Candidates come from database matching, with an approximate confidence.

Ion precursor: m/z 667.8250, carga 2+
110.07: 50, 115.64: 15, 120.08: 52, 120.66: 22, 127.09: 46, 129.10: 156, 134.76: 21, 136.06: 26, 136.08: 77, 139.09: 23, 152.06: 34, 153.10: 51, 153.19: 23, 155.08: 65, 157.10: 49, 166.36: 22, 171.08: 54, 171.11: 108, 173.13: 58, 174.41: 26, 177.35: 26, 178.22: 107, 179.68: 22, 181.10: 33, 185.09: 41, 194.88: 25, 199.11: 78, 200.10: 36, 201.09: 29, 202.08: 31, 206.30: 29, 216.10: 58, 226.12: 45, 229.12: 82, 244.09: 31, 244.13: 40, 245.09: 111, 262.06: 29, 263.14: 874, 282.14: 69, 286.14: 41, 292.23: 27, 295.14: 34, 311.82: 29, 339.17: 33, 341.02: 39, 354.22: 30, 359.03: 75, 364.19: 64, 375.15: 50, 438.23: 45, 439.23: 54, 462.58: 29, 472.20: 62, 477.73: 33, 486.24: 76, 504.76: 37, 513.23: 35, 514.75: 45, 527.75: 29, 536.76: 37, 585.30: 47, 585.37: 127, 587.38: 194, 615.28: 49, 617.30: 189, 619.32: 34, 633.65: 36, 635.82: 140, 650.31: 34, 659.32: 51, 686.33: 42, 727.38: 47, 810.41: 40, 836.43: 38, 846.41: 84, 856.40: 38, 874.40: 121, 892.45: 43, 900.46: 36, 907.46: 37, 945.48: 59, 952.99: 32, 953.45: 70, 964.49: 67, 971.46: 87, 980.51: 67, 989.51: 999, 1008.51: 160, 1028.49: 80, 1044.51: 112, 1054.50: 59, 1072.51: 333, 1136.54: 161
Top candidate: TPM[+15.9949]PSRPSTTPF
Confidence: almost certain, 99%
Next best: none
Calculated monoisotopic mass: 1333.6336 Da
Error: +1.4 ppm
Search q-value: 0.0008
Source protein: Microtubule-associated protein 4 (MAP4, P27816)
Protein's organism: Homo sapiens
Ion assignments:
263.14,y2+
364.19,y3+
892.45,y8+
989.51,y9+
1136.54,y10+
617.30,y11++
199.11,b2+
686.33,b6+
971.46,b9+
486.24,b9++
1072.51,b10+
536.76,b10++
585.30,y11-CH4SO++
181.10,b2-H2O+
282.14,b3-CH4SO+
907.46,b9-CH4SO+
953.45,b9-H2O+
1008.51,b10-CH4SO+
1054.50,b10-H2O+
527.75,b10-H2O++
171.11,a2+
1044.51,a10+
635.82,parent-CH4SO++
659.32,parent-NH3++
157.10,int(PS-CO)
185.09,int(PS)
245.09,int(PM[+15.9949])
286.14,int(PST)
120.08,immonium F

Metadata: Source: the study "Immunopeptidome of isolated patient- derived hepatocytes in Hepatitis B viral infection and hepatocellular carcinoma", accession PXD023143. The origin of the sample is Homo sapiens. Conditions of this sample: extract: HLA-I bound peptides (immunoprecipitation). These peptides were analyzed without prior protease digestion. Run on Orbitrap Fusion Lumos, fragmented with HCD.